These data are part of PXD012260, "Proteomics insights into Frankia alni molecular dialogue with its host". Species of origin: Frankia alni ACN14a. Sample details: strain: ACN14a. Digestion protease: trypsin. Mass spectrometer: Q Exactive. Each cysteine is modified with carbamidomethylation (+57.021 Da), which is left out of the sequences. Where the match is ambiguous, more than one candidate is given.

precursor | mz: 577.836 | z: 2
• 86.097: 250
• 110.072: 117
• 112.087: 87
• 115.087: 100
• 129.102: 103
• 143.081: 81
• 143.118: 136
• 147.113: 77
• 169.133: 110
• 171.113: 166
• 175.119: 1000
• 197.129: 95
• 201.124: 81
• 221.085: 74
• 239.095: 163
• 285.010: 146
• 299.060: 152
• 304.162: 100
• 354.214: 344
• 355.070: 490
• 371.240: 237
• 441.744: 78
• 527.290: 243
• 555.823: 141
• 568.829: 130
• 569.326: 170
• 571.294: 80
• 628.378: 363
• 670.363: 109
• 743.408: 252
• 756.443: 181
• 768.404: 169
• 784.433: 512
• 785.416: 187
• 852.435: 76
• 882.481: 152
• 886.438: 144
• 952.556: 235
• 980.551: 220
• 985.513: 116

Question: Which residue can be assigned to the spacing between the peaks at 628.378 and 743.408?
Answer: Taking the difference yields 115.030, in agreement with aspartate (D), residue mass 115.027.

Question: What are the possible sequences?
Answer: AALRDTGVPVR
Confidence: very high

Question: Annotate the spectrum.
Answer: 86.097 [imm. L/I], 112.087 [imm. R-NH3], 115.087 [a(2)], 143.081 [b(2)], 169.133 [internal-VP-CO], 175.119 [y(1)], 197.129 [internal-VP], 354.214 [y(3)-NH3], 371.240 [y(3)], 441.744 [y(8)-NH3++], 527.290 [b(5)], 568.829 [parent-H2O++], 569.326 [parent-NH3++], 628.378 [y(6)], 743.408 [y(7)], 784.433 [b(8)], 882.481 [y(8)-NH3], 952.556 [a(10)], 980.551 [b(10)]